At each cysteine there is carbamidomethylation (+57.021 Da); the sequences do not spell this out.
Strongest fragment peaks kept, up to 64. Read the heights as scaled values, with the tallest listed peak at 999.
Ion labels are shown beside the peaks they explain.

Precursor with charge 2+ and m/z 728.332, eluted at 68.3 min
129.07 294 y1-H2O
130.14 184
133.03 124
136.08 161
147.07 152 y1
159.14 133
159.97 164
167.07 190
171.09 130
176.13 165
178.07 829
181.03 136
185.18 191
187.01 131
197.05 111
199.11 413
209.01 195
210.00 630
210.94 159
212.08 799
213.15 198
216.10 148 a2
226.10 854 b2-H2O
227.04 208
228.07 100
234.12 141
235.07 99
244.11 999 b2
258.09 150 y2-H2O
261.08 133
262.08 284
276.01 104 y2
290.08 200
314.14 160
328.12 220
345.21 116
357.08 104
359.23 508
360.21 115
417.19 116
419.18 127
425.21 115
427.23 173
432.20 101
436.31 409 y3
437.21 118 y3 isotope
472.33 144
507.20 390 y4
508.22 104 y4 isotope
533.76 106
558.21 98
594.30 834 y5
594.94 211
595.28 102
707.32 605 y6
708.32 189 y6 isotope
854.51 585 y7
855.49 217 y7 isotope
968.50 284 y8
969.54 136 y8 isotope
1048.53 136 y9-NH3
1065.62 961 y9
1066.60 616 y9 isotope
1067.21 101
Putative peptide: ENFPNFLSACEK
ID confidence: 99%
Theoretical neutral mass: 1454.6500 Da; Explained intensity: 48%; Backbone bonds with an ion: 10 of 11

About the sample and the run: The peptides result from digestion with trypsin. Precursors were fragmented using HCD. Fragment m/z values are accurate only to about 0.5.